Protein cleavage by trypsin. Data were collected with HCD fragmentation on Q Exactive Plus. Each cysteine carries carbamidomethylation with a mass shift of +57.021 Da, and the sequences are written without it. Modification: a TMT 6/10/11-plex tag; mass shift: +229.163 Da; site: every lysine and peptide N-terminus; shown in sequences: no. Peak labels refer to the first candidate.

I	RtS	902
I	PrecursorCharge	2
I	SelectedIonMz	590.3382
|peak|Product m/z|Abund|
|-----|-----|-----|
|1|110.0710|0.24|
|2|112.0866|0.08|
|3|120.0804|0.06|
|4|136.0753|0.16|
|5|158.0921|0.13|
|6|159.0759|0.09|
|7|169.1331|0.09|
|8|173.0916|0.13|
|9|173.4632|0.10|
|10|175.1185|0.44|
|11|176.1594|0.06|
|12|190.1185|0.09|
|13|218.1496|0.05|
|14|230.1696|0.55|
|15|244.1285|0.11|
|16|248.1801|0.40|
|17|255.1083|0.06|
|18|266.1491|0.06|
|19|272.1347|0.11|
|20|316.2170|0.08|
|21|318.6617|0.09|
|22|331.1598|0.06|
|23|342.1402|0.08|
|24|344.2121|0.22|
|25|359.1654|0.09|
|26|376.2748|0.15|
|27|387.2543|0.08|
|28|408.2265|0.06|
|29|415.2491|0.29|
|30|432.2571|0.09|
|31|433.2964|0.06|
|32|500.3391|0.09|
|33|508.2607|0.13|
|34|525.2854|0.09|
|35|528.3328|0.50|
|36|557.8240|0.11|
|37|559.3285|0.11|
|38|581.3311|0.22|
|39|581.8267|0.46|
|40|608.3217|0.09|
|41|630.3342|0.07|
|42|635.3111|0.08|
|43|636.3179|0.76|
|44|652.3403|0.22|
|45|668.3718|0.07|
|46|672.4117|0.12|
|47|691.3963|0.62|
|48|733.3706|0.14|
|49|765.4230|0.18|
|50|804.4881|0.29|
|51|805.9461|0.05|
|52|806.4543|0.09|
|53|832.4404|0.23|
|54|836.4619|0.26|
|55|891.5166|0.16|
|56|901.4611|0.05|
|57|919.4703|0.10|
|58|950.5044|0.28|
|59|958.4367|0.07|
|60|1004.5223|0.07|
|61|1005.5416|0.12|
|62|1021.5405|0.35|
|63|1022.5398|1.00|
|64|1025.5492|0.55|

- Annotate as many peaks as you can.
  * 175.1185 = y1 +R
* 652.3403 = y5
* 765.4230 = y6 +I
* 836.4619 = y7 +A
* 344.2121 = b1 +N
* 415.2491 = b2 +A
* 528.3328 = b3 +I
* 691.3963 = b4 +Y
* 891.5166 = b6 +LS
* 158.0921 = y1-NH3
* 272.1347 = y2-NH3
* 359.1654 = y3-NH3
* 635.3111 = y5-NH3
* 316.2170 = a1
* 387.2543 = a2
* 500.3391 = a3
* 581.3311 = parent-H2O++
* 581.8267 = parent-NH3++
* 112.0866 = Imm-R-NH3
* 136.0753 = Imm-Y
* 230.1696 = whole tag

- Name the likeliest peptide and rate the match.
  #1 NAIYLSNR - very high